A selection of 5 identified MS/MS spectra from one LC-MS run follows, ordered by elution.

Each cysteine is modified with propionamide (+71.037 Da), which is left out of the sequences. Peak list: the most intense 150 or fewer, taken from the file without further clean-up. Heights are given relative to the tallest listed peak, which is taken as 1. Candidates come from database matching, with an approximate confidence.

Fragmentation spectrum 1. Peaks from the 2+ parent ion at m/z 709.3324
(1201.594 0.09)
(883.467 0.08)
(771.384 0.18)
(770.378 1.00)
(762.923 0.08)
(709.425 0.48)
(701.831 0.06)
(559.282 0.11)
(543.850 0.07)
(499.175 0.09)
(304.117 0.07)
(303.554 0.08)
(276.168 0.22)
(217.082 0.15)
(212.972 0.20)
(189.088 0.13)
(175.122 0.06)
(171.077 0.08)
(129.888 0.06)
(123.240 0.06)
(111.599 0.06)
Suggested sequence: SESSGSLPNPADTR
ID confidence: confident
Lower-ranked matches: none
Chemical formula: C56H92N18O25; Bond coverage: 7 of 13; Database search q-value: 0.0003; Order not fixed by the main ion series: S1-E2, S4-S6, P8-N9, P10-D12
Fragment matches:
y(1) 175.122
y(2) 276.168
y(5) 559.282
y(7) 770.378
y(8) 883.467
y(12) 1201.594
b(2) 217.082
b(3) 304.117
a(2) 189.088
y(7) iso1 771.384

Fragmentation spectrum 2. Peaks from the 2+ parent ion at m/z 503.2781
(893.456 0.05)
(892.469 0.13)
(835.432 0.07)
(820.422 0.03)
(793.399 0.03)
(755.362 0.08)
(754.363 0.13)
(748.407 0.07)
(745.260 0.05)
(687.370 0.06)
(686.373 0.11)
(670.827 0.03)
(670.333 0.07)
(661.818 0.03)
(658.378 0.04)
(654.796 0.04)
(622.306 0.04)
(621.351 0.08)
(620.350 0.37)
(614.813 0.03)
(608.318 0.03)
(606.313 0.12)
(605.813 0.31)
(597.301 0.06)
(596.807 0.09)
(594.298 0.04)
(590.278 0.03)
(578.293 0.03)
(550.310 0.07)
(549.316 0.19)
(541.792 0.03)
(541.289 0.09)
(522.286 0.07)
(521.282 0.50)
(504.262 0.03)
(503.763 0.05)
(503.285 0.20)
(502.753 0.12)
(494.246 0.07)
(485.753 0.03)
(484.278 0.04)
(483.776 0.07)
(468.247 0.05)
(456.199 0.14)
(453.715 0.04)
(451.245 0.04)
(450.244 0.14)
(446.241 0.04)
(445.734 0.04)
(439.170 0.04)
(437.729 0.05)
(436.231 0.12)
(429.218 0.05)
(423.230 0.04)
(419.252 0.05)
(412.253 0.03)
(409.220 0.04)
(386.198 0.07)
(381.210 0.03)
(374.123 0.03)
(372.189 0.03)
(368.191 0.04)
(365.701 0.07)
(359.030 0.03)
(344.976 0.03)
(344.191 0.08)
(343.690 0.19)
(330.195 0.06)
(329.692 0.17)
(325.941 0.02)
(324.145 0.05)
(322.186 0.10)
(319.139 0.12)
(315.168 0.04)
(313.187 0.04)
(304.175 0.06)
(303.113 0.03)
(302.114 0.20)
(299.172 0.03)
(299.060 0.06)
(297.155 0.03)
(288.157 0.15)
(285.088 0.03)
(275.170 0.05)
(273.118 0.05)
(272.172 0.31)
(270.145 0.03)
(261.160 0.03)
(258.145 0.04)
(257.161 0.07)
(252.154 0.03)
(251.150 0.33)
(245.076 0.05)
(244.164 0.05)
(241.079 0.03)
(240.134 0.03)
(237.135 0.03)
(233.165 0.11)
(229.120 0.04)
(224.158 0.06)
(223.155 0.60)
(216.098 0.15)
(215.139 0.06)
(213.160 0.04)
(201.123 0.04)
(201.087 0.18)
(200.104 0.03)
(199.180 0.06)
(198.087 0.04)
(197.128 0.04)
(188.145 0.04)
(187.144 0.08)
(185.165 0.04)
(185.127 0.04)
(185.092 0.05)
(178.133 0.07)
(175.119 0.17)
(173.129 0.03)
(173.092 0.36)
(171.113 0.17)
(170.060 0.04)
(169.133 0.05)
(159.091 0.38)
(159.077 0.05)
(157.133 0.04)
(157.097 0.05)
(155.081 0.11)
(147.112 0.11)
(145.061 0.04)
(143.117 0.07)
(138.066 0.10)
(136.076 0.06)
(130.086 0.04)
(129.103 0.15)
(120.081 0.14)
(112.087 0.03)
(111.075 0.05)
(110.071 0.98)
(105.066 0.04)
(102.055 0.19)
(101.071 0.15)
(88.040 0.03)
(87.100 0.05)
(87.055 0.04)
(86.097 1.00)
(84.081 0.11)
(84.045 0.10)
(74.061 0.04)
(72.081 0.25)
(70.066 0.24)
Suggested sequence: LGSQVAQFR
ID confidence: confident
Lower-ranked matches: none
Chemical formula: C44H72N14O13; Bond coverage: 8 of 8; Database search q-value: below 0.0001; Order not fixed by the main ion series: none
Fragment matches:
y(1) 175.119
y(2) 322.186
y(3) 450.244
y(4) 521.282
y(5) 620.350
y(6) 748.407
y(7) 835.432
y(8) 892.469
b(2) 171.113
b(3) 258.145
b(4) 386.198
y(2)-H2O 304.175
y(7)-H2O++ 409.220
y(8)-H2O++ 437.729
b(3)-H2O 240.134
b(4)-H2O 368.191
b(5)-NH3 468.247
a(2) 143.117
int. GSQ 273.118
int. SQV-H2O 297.155
int. QVA 299.172
int. SQV 315.168
int. GSQV 372.189
int. VAQF 446.241
imm V 72.081
imm Q-NH3 84.045
imm L/I 86.097
imm Q 101.071
imm R-NH3 112.087
imm F 120.081
imm L/I iso1 87.100
y(3) iso1 451.245
y(4) iso1 522.286
y(5) iso1 621.351

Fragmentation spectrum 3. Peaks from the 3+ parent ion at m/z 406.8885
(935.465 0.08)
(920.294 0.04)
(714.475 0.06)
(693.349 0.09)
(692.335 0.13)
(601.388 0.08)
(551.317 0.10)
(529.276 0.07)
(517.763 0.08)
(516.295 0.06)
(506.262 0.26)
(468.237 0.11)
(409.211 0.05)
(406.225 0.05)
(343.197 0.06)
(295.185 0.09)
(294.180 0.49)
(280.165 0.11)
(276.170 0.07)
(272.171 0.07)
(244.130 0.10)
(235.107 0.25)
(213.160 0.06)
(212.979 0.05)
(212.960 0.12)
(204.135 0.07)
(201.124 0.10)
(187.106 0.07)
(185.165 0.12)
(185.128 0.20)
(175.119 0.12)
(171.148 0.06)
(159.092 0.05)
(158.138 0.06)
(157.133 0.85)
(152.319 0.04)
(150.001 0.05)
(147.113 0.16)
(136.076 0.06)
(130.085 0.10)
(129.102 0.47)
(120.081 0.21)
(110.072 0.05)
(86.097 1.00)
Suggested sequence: ALVDKWPDFK
ID confidence: confident
Lower-ranked matches: none
Chemical formula: C59H87N13O15; Bond coverage: 7 of 9; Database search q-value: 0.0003; Order not fixed by the main ion series: A1-L2, D4-K5
Fragment matches:
y(1) 147.113
y(2) 294.180
y(3) 409.211
y(4) 506.262
y(5) 692.335
y(7) 935.465
y(7)++ 468.237
y(8)++ 517.763
b(2) 185.128
y(1)-H2O 129.102
y(1)-NH3 130.085
y(2)-H2O 276.170
a(2) 157.133
int. LV-CO 185.165
int. LV 213.160
int. DK 244.130
int. VDK 343.197
int. VDKW 529.276
imm L/I 86.097
imm F 120.081
imm W 159.092
a(2) iso1 158.138
y(2) iso1 295.185

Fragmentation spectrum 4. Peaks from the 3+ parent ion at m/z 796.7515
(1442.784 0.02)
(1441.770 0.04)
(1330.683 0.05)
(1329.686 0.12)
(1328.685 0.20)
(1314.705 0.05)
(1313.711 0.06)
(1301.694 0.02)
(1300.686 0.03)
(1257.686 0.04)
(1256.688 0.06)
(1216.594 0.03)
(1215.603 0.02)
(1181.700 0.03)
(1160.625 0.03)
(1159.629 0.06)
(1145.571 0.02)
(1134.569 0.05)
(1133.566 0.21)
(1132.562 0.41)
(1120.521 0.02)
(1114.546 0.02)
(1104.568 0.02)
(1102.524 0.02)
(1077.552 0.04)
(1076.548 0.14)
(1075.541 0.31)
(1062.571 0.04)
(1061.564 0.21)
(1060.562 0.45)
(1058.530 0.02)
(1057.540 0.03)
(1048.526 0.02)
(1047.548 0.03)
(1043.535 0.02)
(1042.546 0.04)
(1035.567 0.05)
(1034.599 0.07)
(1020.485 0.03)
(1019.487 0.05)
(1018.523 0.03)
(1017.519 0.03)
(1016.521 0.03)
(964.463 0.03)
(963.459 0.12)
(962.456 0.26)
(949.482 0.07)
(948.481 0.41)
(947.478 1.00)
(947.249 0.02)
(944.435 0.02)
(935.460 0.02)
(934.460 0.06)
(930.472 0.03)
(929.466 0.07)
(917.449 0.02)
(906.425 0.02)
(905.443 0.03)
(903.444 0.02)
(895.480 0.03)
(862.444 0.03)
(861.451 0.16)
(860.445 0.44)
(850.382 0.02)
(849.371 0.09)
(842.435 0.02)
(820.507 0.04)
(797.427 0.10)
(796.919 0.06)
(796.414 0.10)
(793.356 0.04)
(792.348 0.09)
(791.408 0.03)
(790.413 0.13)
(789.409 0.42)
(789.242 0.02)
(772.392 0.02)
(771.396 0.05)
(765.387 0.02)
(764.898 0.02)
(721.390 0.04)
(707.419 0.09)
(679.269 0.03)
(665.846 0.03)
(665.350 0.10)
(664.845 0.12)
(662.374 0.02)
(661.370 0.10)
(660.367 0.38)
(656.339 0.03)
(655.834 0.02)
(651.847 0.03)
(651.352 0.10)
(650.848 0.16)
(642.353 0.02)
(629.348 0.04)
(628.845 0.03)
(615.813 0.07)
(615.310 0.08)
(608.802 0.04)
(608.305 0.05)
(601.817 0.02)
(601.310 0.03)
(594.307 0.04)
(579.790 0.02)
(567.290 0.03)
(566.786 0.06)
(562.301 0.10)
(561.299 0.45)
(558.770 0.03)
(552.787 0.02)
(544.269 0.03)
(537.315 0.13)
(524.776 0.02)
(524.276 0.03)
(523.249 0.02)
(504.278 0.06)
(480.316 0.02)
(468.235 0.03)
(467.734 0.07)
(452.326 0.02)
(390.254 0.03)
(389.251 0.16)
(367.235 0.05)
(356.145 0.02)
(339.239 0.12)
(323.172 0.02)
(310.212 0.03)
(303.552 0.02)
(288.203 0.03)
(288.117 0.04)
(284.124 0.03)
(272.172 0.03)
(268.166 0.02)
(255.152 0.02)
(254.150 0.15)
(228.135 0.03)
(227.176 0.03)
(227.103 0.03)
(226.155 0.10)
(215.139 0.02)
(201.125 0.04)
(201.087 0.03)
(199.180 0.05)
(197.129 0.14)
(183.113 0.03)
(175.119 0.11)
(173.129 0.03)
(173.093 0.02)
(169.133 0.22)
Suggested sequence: GPEEEHLGILGPVISAEVGDTIR
ID confidence: confident
Lower-ranked matches: none
Chemical formula: C104H170N28O36; Bond coverage: 18 of 22; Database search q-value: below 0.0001; Order not fixed by the main ion series: G1-E3, E4-H6
Fragment matches:
y(1) 175.119
y(2) 288.203
y(3) 389.251
y(4) 504.278
y(5) 561.299
y(6) 660.367
y(7) 789.409
y(8) 860.445
y(9) 947.478
y(10) 1060.562
y(11) 1159.629
y(12) 1256.688
y(12)++ 628.845
y(13) 1313.711
b(3) 284.124
b(6) 679.269
b(7) 792.348
b(8) 849.371
b(9) 962.456
b(10) 1075.541
b(11) 1132.562
b(11)++ 566.786
b(12)++ 615.310
b(13) 1328.685
b(13)++ 664.845
b(14) 1441.770
b(14)++ 721.390
b(15)++ 764.898
y(5)-NH3 544.269
y(6)-H2O 642.353
y(7)-H2O 771.396
y(8)-H2O 842.435
y(9)-H2O 929.466
y(10)-H2O 1042.546
y(10)-NH3 1043.535
b(11)-H2O 1114.546
b(13)-H2O++ 655.834
a(9) 934.460
a(10) 1047.548
a(11) 1104.568
a(13) 1300.686
int. PV-CO 169.133
int. AE-CO 173.093
int. IS-CO 173.129
int. IS-H2O 183.113
int. PV 197.129
int. AE 201.087
int. IS 201.125
int. TI 215.139
int. PE 227.103
int. GPV 254.150
int. LGP 268.166
int. SAE 288.117
int. PVI 310.212
int. PEE 356.145
int. LGPV 367.235
int. GPV iso1 255.152
y(3) iso1 390.254
y(5) iso1 562.301
b(11)++ iso1 567.290
b(12)++ iso1 615.813
y(12)++ iso1 629.348
b(13)-H2O++ iso1 656.339
y(6) iso1 661.370
y(6) iso2 662.374
b(13)++ iso1 665.350
b(13)++ iso2 665.846
y(7) iso1 790.413
b(7) iso1 793.356
y(8) iso1 861.451
y(9)-H2O iso1 930.472
a(9) iso1 935.460
y(9) iso1 948.481
y(9) iso2 949.482
b(9) iso1 963.459
b(9) iso2 964.463
y(10) iso1 1061.564
y(10) iso2 1062.571
b(10) iso1 1076.548
b(10) iso2 1077.552
b(11) iso1 1133.566
b(11) iso2 1134.569
y(11) iso1 1160.625
y(12) iso1 1257.686
a(13) iso1 1301.694
y(13) iso1 1314.705
b(13) iso1 1329.686
b(13) iso2 1330.683
b(14) iso1 1442.784
Probably co-isolated: LLGQFTLIGIPPAPR (2+), giving b(2) 227.176, y(2) 272.172, y(5) 537.315, y(7) 707.419, y(8) 820.507, y(11) 1181.700

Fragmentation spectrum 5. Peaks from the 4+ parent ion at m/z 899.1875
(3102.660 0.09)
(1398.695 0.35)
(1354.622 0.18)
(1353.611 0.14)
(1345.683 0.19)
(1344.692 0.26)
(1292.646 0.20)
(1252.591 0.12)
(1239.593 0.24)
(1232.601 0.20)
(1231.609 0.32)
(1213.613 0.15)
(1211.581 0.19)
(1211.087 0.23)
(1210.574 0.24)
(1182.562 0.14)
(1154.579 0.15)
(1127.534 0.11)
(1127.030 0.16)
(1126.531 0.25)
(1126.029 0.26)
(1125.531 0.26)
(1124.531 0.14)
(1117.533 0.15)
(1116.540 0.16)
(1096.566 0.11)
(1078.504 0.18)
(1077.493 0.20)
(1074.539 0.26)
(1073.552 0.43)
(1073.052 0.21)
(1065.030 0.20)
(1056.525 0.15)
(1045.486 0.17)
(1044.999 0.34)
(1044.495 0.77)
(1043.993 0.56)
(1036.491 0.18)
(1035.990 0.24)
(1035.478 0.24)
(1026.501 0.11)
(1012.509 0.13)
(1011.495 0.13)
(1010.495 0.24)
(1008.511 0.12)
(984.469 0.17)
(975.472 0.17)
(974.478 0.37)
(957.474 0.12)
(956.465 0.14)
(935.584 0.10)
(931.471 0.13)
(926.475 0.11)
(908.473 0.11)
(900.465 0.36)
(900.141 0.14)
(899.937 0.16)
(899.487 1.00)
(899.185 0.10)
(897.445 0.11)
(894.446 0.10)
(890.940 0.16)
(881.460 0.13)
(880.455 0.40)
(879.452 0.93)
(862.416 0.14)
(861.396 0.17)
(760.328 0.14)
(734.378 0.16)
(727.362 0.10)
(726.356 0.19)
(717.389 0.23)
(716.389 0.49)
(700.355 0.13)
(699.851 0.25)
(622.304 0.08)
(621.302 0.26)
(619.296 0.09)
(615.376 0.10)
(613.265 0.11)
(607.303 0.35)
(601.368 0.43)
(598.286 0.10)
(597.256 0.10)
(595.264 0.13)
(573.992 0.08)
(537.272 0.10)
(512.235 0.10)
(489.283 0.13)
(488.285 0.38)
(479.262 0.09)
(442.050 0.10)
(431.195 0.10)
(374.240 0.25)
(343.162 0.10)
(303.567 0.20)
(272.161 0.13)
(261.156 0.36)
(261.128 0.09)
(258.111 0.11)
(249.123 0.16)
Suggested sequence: TFPNHYTIVTGLYPESHGIIDNNMYDINLNK
ID confidence: confident
Lower-ranked matches: none
Chemical formula: C162H241N41O50S; Bond coverage: 18 of 30; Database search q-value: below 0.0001; Order not fixed by the main ion series: T1-F2, P3-Y6, P14-I20, D21-N22, N30-K31
Fragment matches:
y(2) 261.156
y(3) 374.240
y(4) 488.285
y(5) 601.368
y(6) 716.389
y(7) 879.452
y(8) 1010.495
y(9) 1124.531
y(11) 1353.611
y(18)++ 1043.993
y(19)++ 1125.531
y(21)++ 1210.574
b(2) 249.123
b(6) 760.328
b(7) 861.396
b(7)++ 431.195
b(8) 974.478
b(9) 1073.552
b(9)++ 537.272
b(11) 1231.609
b(12) 1344.692
b(23)++ 1292.646
y(7)-NH3 862.416
y(18)-NH3++ 1035.478
y(19)-H2O++ 1116.540
y(22)-NH3++ 1252.591
b(8)-H2O 956.465
b(9)-NH3 1056.525
b(11)-H2O 1213.613
b(11)-H2O++ 607.303
parent++++ 899.185
int. TGL 272.161
int. IDN 343.162
int. PESHGI 621.302
int. PNHYTI 726.356
int. PESHGI iso1 622.304
y(6) iso1 717.389
int. PNHYTI iso1 727.362
y(7) iso1 880.455
y(7) iso2 881.460
b(8)-H2O iso1 957.474
y(8) iso1 1011.495
y(18)++ iso1 1044.495
y(18)++ iso2 1044.999
y(19)++ iso1 1126.029
y(19)++ iso2 1126.531
y(19)++ iso3 1127.030
y(11) iso1 1354.622

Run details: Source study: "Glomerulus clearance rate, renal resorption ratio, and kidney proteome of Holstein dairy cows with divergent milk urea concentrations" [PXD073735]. The biological source of the sample is Bos taurus. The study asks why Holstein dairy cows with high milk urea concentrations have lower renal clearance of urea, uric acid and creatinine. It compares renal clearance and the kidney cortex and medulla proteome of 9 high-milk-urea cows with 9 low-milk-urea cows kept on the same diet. Sample conditions: strain: German Holstein; material: kidney cortex and medulla; medium: total mixed ration, 15% crude protein. Enzyme used for proteolysis: trypsin. Tandem mass spectra were obtained on Q Exactive HF.